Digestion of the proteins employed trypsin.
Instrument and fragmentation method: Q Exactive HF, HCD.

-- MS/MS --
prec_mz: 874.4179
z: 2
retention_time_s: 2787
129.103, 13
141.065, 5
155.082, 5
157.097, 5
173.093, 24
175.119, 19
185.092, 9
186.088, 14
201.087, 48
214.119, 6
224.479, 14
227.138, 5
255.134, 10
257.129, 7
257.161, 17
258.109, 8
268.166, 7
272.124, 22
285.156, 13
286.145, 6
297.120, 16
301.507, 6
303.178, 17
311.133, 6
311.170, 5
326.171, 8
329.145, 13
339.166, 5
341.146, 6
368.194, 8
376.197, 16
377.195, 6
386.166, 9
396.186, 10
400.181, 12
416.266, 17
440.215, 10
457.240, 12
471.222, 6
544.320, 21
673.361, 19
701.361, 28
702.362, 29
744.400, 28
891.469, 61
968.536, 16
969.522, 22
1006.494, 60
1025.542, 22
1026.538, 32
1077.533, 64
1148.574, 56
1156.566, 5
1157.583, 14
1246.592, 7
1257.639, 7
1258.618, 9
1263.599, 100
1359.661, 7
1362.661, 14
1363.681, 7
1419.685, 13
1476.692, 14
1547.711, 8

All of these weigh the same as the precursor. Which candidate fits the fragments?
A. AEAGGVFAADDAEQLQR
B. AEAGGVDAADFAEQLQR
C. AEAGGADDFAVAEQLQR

Answer: B
How many b and y ions match? 14 for A, 18 for B and 13 for C.

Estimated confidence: secure
Peak identities:
129.103: int(GV-CO)
157.097: int(GV)
173.093: a2
175.119: y1
186.088: int(AGG)
201.087: b2
214.119: int(GGV)
258.109: int(EQ)
272.124: b3
285.156: int(AGGV)
303.178: y2
311.133: b4-H2O
329.145: b4
386.166: b5
416.266: y3
544.320: y4
673.361: y5
744.400: y6
891.469: y7
1006.494: y8
1077.533: y9
1148.574: y10
1263.599: y11
1362.661: y12
1419.685: y13
1476.692: y14